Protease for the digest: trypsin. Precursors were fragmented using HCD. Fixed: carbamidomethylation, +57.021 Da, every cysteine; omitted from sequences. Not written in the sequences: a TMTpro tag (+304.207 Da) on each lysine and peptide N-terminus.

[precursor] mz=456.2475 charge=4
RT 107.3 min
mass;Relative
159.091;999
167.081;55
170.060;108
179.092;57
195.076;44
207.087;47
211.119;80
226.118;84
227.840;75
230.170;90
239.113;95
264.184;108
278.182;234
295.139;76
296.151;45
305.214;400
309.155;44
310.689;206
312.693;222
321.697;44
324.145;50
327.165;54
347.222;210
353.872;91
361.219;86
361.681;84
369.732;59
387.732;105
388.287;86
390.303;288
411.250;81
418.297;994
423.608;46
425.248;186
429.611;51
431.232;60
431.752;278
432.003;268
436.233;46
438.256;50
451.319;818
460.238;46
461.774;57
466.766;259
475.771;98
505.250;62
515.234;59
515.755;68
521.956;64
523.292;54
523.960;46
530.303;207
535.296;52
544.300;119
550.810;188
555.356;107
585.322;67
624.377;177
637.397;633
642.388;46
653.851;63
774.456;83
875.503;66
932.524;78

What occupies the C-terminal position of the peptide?
It is lysine (K).

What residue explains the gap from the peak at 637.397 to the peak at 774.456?
Subtraction gives 137.059, which matches the residue mass of histidine (H) (137.059).

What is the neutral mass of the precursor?
Neutral mass = 4 × (m/z − 1.00728) = 1820.961 Da.

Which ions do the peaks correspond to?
[(159.091, "immonium W"), (418.297, "b1"), (451.319, "y1"), (637.397, "y2"), (305.214, "intact tag"), (390.303, "a1"), (431.752, "prec-H3PO4++++"), (432.003, "prec-H3PO4++++ 13C"), (278.182, "b2++"), (312.693, "b3-H3PO4++"), (310.689, "y2-NH3++"), (550.810, "y6++"), (425.248, "b5-H3PO4++"), (624.377, "b3-H3PO4"), (544.300, "b7-H3PO4++"), (555.356, "b2"), (387.732, "y3++"), (475.771, "b6-H3PO4++"), (239.113, "internal TH"), (361.219, "b4-H3PO4++"), (226.118, "internal PQ"), (361.681, "b3++"), (774.456, "y3"), (211.119, "internal TH-CO"), (515.755, "b6-H2O++"), (585.322, "y7-H3PO4++"), (875.503, "y4"), (653.851, "y8-H3PO4++"), (327.165, "internal PQT"), (324.145, "internal HW"), (438.256, "y4++"), (296.151, "internal HW-CO"), (309.155, "internal PQT-H2O")]

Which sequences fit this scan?
LHS[Phospho]PQTHWK
Probability: 99%

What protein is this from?
tRNA endonuclease ANKZF1 (ANKZF1, Q9H8Y5), residues 359 to 367.

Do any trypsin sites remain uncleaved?
Zero missed sites.

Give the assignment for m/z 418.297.
m/z 418.297 corresponds to b1, i.e. the first residue (L), charge 1+.

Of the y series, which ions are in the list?
y1, y2, y3, y4 and y6.